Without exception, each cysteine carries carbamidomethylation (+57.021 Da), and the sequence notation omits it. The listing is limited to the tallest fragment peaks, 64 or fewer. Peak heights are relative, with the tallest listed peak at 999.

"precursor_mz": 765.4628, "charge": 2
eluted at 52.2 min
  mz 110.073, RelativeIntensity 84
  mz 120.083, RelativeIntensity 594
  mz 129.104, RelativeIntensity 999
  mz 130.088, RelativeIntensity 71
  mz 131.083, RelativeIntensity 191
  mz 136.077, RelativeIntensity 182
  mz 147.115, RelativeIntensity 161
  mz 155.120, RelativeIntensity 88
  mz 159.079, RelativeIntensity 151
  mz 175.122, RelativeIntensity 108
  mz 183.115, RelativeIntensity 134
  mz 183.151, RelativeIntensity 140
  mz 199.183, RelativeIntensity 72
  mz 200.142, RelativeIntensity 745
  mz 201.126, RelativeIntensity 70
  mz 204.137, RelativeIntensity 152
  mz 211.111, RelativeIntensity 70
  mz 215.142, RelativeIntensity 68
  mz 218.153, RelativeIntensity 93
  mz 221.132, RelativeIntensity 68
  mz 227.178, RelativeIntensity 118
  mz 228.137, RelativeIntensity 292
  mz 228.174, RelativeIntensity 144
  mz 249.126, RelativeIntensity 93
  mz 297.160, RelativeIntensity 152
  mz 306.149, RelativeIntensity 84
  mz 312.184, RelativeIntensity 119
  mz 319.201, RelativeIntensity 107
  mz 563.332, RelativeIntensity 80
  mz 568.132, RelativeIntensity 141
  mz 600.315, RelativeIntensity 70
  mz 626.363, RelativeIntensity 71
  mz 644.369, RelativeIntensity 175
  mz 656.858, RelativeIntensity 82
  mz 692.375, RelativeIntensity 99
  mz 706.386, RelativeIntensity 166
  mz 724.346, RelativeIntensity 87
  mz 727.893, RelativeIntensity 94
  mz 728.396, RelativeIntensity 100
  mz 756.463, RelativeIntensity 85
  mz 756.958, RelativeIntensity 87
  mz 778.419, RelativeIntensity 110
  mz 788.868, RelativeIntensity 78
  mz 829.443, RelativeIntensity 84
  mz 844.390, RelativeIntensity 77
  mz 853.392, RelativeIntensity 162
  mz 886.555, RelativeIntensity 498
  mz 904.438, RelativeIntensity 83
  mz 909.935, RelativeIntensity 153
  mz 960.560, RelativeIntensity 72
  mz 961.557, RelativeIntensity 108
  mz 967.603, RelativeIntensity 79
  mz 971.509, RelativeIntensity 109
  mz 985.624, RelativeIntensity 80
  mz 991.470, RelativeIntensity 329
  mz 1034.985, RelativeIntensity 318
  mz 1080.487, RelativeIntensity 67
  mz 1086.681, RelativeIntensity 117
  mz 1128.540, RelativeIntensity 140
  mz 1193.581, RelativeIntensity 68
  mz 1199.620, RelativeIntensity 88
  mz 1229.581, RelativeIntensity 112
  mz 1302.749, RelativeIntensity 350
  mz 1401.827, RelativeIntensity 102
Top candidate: KVSETVPIIMLTAK, 0.99
Formula: C69H124N16O20S; Calculated monoisotopic mass: 1528.8899 Da; Precursor error: +13.8 ppm; Intensity explained: 41%; Cleavages seen: 9 of 13; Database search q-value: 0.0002; Protein: Response regulator transcription factor (RAK27_01165, A0AAW9K1J1); Organism: Carnobacterium maltaromaticum; Measured neutral mass: 1528.911 Da; Order not shown by the fragments: S3-E4, P7-I9, M10-L11
Ion assignments: 129.104 y1-H2O | 130.088 y1-NH3 | 147.115 y1 | 200.142 y2-H2O | 201.126 y2-NH3 | 218.153 y2 | 228.174 b2 | 319.201 y3 | 563.332 y5 | 626.363 b6-H2O | 644.369 b6 | 756.463 precursor-H2O++ | 756.958 precursor-H2O++ iso1 | 886.555 y8 | 967.603 b9 | 985.624 y9 | 1086.681 y10 | 1302.749 y12 | 1401.827 y13
Looks chimeric with: NLSYLEEAFTHSSYVNEHR, charge 3, m/z 766.04; its peaks: 175.122 y1 | 228.137 b2 | 312.184 y2 | 904.438 y7 | 991.470 y8 | 1128.540 y9 | 1229.581 y10

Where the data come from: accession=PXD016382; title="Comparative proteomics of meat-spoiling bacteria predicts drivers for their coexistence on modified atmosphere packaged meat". Sample details: material: bacterial cells; medium: meat simulation medium; time: exponential growth phase. Proteolysis: trypsin. MS2 spectra: HCD, acquired on Q Exactive HF-X.